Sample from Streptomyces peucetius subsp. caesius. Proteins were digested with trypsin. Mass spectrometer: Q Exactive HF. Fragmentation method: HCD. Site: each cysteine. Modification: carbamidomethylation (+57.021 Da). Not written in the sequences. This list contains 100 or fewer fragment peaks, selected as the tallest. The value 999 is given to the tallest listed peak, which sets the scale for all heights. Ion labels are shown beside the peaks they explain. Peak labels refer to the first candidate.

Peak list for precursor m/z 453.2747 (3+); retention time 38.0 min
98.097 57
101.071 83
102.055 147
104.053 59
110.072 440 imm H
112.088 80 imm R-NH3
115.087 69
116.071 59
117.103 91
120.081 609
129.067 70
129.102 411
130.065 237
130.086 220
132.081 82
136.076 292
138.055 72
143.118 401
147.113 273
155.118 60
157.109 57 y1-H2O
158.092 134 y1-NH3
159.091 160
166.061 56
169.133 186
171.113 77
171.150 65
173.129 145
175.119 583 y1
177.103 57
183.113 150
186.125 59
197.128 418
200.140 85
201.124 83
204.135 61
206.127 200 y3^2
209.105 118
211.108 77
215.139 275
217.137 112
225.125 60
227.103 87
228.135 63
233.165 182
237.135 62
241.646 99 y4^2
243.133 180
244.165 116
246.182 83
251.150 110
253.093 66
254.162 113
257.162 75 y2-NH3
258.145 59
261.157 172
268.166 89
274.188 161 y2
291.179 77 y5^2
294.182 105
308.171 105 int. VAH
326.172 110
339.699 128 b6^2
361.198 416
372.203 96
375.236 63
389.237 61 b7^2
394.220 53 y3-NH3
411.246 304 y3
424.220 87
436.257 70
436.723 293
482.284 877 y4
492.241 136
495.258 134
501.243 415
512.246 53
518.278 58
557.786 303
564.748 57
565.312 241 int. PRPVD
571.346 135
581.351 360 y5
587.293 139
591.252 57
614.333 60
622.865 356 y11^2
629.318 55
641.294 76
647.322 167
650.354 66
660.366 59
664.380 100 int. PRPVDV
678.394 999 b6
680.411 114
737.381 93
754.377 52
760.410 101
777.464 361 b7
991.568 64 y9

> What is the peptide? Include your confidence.
LPRPVDVVAHVR, probability 99%